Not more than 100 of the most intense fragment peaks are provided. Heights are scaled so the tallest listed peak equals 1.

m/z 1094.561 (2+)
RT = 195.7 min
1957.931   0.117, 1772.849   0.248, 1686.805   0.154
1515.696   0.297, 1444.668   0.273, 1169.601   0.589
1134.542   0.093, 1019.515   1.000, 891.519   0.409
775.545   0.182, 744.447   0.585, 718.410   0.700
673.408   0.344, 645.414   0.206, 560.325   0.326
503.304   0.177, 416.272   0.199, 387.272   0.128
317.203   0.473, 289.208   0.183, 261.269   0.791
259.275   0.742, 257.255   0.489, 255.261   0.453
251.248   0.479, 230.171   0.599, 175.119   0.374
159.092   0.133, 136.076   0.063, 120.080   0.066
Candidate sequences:
  (+229.16)-SVSGLAFYDWDTTELVR | 99%
PTMs: a TMT 6/10/11-plex tag on the N-terminus
Matched intensity: 66%
Cleavages seen: 12 of 16
Source protein: Beta'-coat protein (MGAL_10B047961, A0A8B6CNW7)
Taxon: Mytilus galloprovincialis
Observed mass: 2187.107 Da
Residues the ladder does not order: W10-D11, T12-E14, L15-V16
Matched peaks: 175.119 -> y1, 387.272 -> y3, 718.410 -> y6, 1019.515 -> y8, 1134.542 -> y9, 1444.668 -> y11, 1772.849 -> y15, 317.203 -> b1, 416.272 -> b2, 503.304 -> b3, 560.325 -> b4, 673.408 -> b5, 744.447 -> b6, 891.519 -> b7, 1169.601 -> b9, 289.208 -> a1, 645.414 -> a5, 120.080 -> F immonium, 136.076 -> Y immonium, 159.092 -> W immonium, 230.171 -> cleaved tag

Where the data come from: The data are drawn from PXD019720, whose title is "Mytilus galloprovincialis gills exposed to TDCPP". The sample analysed here came from Mytilus galloprovincialis. Enzyme used for proteolysis: trypsin. Mass spectrometer: LTQ Orbitrap Elite.